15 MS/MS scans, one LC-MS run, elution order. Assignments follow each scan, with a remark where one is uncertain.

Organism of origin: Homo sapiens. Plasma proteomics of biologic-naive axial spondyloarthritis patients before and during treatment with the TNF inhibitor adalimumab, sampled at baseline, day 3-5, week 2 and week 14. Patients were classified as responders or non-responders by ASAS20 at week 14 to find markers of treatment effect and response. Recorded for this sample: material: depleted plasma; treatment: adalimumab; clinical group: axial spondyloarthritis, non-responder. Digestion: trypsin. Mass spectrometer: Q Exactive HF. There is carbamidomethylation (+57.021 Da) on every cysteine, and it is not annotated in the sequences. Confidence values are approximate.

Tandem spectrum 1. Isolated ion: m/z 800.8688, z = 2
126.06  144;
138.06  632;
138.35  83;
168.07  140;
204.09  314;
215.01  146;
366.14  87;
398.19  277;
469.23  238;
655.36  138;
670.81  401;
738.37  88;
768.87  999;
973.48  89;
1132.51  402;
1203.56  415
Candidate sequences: {"M[+15.9949]LHACTSEGSAHRK": 0.90}
PTMs: oxidation on M1 | Precursor error: -1.0 ppm | Intensity explained: 62% | Species: Homo sapiens | Order not shown by the fragments: M1-L2, C5-E8, G9-K14
Fragment matches: b3 398.19, b4 469.23, y6 655.36, y12++ 670.81, parent-CH4SO++ 768.87, y10 1132.51, y11 1203.56

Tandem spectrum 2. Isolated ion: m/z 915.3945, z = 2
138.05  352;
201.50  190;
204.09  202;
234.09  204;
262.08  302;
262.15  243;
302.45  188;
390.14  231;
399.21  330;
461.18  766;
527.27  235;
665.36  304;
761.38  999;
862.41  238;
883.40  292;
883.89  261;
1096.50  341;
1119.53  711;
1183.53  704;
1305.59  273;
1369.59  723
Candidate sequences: {"TCQAWSSM[+15.9949]TPHQHSR": 0.99}
PTMs: oxidation on M8 | Precursor error: +0.6 ppm | Intensity explained: 75% | Order not shown by the fragments: T1-C2, S7-M8, P10-H11, S14-R15
Fragment matches: a2 234.09, b2 262.08, y2 262.15, b3 390.14, y3 399.21, b4 461.18, y4 527.27, y6 761.38, y7 862.41, y9 1096.50, y10-CH4SO 1119.53, y10 1183.53, y11 1369.59

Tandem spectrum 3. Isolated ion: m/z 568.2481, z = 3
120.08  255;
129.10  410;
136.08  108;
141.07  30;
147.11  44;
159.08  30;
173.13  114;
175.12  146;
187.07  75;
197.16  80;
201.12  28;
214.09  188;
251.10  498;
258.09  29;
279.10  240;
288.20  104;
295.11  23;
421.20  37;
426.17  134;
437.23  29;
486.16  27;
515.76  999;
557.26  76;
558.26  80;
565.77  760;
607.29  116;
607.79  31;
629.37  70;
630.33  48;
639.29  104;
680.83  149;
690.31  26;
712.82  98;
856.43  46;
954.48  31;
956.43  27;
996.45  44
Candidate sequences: {"DYFM[+15.9949]PCPGRGHGHR": 0.90}
PTMs: oxidation on M4 | Precursor error: -1.6 ppm | Intensity explained: 53% | Species: Homo sapiens | Order not shown by the fragments: D1-Y2, P5-C6, P7-H13
Fragment matches: F immonium 120.08, Y immonium 136.08, y1 175.12, a2 251.10, internal-PC 258.09, b2 279.10, internal-FM[+15.9949] 295.11, b3 426.17, y8++ 437.23, y10-NH3++ 557.26, y10++ 565.77, y11-CH4SO++ 607.29, y11++ 639.29, y12-CH4SO++ 680.83, y12++ 712.82, y8-NH3 856.43

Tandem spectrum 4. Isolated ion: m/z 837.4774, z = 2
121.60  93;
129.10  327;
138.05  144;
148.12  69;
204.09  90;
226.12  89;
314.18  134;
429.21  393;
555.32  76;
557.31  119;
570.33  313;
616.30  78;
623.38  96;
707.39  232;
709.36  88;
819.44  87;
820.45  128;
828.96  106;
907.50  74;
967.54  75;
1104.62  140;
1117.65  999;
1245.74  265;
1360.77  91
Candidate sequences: {"NKADKPLSIHPQGIR": 0.90}
PTMs: none | Precursor error: +1.8 ppm | Intensity explained: 71% | Species: Homo sapiens | Order not shown by the fragments: N1-A3, P6-L7, S8-I9, P11-R15
Fragment matches: b2-NH3 226.12, b3 314.18, b4 429.21, b5 557.31, y5 570.33, y11++ 623.38, y6 707.39, parent-NH3++ 828.96, y8 907.50, b10 1104.62, y10 1117.65, y11 1245.74, y12 1360.77

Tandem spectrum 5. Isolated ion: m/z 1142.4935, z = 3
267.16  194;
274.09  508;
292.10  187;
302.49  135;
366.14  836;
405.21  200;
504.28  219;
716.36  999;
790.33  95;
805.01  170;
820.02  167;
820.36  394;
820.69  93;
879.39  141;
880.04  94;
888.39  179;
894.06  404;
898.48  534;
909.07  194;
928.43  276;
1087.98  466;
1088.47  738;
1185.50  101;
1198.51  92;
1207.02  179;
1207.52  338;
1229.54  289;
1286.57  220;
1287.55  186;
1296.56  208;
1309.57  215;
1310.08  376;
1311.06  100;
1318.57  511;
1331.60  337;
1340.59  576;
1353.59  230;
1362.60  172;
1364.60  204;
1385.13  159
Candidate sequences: unidentified

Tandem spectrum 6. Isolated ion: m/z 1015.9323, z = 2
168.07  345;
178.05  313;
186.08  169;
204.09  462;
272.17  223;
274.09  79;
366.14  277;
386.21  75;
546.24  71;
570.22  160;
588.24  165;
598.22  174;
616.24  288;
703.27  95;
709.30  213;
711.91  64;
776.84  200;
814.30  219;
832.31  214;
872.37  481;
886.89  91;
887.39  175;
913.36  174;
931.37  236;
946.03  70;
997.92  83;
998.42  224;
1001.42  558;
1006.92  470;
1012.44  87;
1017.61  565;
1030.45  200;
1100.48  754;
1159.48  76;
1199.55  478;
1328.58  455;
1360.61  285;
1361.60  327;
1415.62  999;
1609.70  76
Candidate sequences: {"EEYGHSEVVEYYCNPR": 0.99}
PTMs: only the fixed ones | Precursor error: +1.2 ppm | Intensity explained: 68% | Species: Homo sapiens | Order not shown by the fragments: P15-R16
Fragment matches: y2 272.17, y3 386.21, y4 546.24, a5 588.24, b5-H2O 598.22, b5 616.24, b6 703.27, y5 709.30, y12++ 776.84, b7-H2O 814.30, b7 832.31, y6 872.37, y14++ 886.89, y14++ 13C 887.39, b8-H2O 913.36, b8 931.37, y7 1001.42, parent-H2O++ 1006.92, b9-H2O 1012.44, b9 1030.45, y8 1100.48, b10 1159.48, y9 1199.55, y10 1328.58, y11 1415.62, y13 1609.70

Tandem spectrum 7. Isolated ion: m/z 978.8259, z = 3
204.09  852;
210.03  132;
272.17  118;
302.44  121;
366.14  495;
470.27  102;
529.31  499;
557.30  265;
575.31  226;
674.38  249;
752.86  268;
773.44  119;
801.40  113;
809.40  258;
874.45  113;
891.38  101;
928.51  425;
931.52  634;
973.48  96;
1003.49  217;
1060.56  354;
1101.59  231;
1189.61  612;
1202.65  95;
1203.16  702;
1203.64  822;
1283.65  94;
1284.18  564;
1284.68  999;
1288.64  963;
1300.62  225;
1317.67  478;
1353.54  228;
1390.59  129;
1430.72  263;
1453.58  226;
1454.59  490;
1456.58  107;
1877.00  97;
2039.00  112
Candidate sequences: {"KEYEM[+15.9949]KLHTEAQIQEEGTVVELTGR": 0.90}
PTMs: oxidation on M5 | Precursor error: +4.0 ppm | Intensity explained: 28% | Species: Homo sapiens | Order not shown by the fragments: K1-Q12, G17-T18, E21-R25
Fragment matches: y5-H2O 557.30, y5 575.31, y6 674.38, b12++ 752.86, y7 773.44, b13++ 809.40, y9 931.52, y10 1060.56, y11 1189.61, y12-NH3 1300.62, y12 1317.67

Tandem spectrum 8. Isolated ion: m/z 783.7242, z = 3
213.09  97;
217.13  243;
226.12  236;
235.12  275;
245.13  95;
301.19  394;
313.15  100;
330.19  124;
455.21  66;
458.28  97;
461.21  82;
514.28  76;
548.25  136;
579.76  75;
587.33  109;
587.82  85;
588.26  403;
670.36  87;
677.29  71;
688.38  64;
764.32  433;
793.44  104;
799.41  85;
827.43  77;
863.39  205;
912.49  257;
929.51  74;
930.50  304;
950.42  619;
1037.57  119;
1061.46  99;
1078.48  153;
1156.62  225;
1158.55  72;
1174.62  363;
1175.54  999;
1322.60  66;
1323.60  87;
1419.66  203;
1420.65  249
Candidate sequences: {"AGDKENIFNADHFPLWYRR": 0.60}
Fragment matches: b11-NH3++ 579.76, y8++ 587.82, b11++ 588.26, y5 793.44, y7 1037.57, y8 1174.62, b11 1175.54

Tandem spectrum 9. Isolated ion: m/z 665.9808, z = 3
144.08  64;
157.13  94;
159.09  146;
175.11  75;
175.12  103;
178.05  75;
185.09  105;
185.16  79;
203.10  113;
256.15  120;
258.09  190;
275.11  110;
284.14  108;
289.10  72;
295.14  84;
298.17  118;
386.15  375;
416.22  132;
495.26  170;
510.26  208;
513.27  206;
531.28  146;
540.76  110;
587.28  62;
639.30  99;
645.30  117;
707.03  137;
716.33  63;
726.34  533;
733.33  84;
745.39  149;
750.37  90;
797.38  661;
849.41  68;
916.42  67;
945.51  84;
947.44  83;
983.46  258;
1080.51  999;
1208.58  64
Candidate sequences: {"TTLSGAPCQPWASEATYR": 0.99}
PTMs: only the fixed ones | Precursor error: +2.5 ppm | Intensity explained: 75% | Species: Homo sapiens | Order not shown by the fragments: L3-A6, P7-C8, A15-Y17
Fragment matches: W immonium 159.09, a2 175.11, y1 175.12, b2-H2O 185.09, b2 203.10, internal-PW-CO 256.15, internal-PC 258.09, internal-PW 284.14, internal-CQ 289.10, b3-H2O 298.17, internal-PCQ 386.15, y4 510.26, b6-H2O 513.27, b6 531.28, y9++ 540.76, y5 639.30, y6 726.34, y12++ 733.33, y7 797.38, b9 916.42, y8 983.46, y9 1080.51, y10 1208.58

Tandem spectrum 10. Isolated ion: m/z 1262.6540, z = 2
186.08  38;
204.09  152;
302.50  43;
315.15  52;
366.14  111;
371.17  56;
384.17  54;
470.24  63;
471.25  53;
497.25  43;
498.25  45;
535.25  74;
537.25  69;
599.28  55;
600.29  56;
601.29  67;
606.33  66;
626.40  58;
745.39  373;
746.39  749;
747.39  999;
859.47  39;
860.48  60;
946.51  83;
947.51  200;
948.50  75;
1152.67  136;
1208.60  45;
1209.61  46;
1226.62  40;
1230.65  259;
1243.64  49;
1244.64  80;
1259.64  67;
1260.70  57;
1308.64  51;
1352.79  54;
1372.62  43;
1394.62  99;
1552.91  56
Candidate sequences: {"[-17.0265]-QEDM[+15.9949]KGHFSISIPVKSDIAPVAR": 0.60}
Fragment matches: y6 626.40, y11 1152.67, parent-CH4SO++ 1230.65, y13 1352.79, b12 1372.62, y15 1552.91

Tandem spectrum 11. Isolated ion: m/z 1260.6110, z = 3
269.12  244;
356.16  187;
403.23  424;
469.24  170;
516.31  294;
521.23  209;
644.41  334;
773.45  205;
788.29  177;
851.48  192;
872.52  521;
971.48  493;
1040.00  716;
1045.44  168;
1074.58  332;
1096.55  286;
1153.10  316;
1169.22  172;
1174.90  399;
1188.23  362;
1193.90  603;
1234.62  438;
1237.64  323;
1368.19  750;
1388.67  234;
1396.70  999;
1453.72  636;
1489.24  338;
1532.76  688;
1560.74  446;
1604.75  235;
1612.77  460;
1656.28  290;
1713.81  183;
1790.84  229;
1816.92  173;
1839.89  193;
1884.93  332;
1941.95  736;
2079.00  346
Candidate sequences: {"SLGPNSCSANGPGLYLIHGPNLYCYSDVEKLNAAK": 0.99}
PTMs: only the fixed ones | Precursor error: +0.8 ppm | Intensity explained: 84% | Species: Homo sapiens | Order not shown by the fragments: S1-L2, P4-N5, P12-L14, P20-L22, Y23-C24, S26-D27, N32-K35
Fragment matches: internal-GPN 269.12, internal-GPNS 356.16, y4 403.23, b5 469.24, y5 516.31, y6 644.41, y7 773.45, y8 872.52, y17++ 971.48, y18++ 1040.00, b11 1045.44, y10 1074.58, y19++ 1096.55, y20++ 1153.10, y32+++ 1174.90, y33+++ 1193.90, y21++ 1234.62, y11 1237.64, y24++ 1368.19, y25++ 1396.70, y26++ 1453.72, y27++ 1489.24, y28++ 1532.76, y13 1560.74, y29++ 1612.77, y30++ 1656.28, y16 1884.93, y17 1941.95, y18 2079.00

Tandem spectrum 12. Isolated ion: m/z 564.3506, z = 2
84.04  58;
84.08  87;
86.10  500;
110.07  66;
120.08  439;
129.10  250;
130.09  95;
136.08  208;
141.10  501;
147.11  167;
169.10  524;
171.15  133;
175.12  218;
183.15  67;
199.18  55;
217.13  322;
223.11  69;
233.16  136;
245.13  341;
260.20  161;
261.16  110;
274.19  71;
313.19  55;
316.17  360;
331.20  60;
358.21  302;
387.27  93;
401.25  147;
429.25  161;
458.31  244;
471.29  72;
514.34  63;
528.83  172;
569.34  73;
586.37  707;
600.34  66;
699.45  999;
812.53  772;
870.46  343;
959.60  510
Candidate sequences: none found

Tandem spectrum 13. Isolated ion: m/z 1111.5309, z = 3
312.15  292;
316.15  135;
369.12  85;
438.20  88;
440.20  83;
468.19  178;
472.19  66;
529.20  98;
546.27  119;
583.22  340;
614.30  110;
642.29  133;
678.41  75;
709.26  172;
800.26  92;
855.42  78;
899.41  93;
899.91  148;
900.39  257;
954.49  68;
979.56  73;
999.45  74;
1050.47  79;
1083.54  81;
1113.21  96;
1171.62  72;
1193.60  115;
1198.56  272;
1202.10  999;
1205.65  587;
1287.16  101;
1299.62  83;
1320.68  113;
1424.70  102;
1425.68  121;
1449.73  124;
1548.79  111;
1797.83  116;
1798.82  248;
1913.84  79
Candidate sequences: {"CQPVDCGIPESIENGKVEDPESTLFGSVIR": 0.90}
PTMs: only the fixed ones | Precursor error: +0.2 ppm | Intensity explained: 56% | Species: Homo sapiens | Order not shown by the fragments: C1-V4, D5-C6, G7-I8, P9-K16, P20-E21, S22-L24, F25-R30
Fragment matches: internal-PVD 312.15, b3-NH3 369.12, b4-NH3 468.19, internal-PVDC 472.19, b5-NH3 583.22, internal-PVDCGI 642.29, y6 678.41, b7-NH3 800.26, y9 979.56, y22-NH3++ 1193.60, y22++ 1202.10, y11 1205.65, y24++ 1287.16, y12 1320.68, y26++ 1424.70, y13 1449.73, y14 1548.79

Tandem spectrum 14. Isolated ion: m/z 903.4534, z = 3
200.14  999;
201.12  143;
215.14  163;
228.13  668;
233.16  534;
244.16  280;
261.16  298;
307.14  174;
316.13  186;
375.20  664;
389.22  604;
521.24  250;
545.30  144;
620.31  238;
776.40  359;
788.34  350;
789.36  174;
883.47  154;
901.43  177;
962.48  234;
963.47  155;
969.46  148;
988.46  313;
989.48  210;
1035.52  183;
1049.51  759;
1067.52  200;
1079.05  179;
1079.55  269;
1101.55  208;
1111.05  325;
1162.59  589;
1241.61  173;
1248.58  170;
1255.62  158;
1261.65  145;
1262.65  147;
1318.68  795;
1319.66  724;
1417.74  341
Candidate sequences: {"NIFISPVSISM[+15.9949]ALAM[+15.9949]LSLGTCGHTR": 0.90}
PTMs: oxidation on M11 and oxidation on M15 | Precursor error: -4.1 ppm | Intensity explained: 39% | Species: Homo sapiens | Order not shown by the fragments: N1-I2, P6-V7, S8-A14, G19-R25
Fragment matches: a2 200.14, b2 228.13, b3 375.20, y7 788.34, y8 901.43, y18++ 969.46, y9 988.46, y20-CH4SO++ 1035.52, y20++ 1067.52, y21-CH4SO++ 1079.05, y21-CH4SO++ 13C 1079.55, y10 1101.55, y21++ 1111.05, y11 1248.58, y12-CH4SO 1255.62

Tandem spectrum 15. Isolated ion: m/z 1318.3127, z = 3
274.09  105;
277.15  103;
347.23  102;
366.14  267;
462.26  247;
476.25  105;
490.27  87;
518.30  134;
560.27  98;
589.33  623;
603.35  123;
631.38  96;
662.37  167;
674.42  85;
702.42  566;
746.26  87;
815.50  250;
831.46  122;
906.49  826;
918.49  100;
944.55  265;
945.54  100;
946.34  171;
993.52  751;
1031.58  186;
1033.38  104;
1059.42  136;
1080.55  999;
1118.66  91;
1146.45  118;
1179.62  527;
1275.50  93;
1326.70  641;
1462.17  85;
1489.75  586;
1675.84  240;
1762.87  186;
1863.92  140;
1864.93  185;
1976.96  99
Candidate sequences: {"LYVAAAIIESPGGEM[+15.9949]EEAELTSWYFVSSPFSLDLSK": 0.98}
PTMs: oxidation on M15 | Precursor error: +3.7 ppm | Intensity explained: 79% | Order not shown by the fragments: L1-Y2, V3-A5, P11-L20, P29-F30, S31-L32, L34-K36
Fragment matches: b2 277.15, y3 347.23, y4 462.26, b5 518.30, internal-PFSLD 560.27, b6 589.33, y6 662.37, b7 702.42, b8 815.50, y8 906.49, b9 944.55, y9 993.52, b10 1031.58, y10 1080.55, y11 1179.62, y12 1326.70, y13 1489.75, y14 1675.84, y15 1762.87, y16 1863.92, y16 13C 1864.93, parent++ 1976.96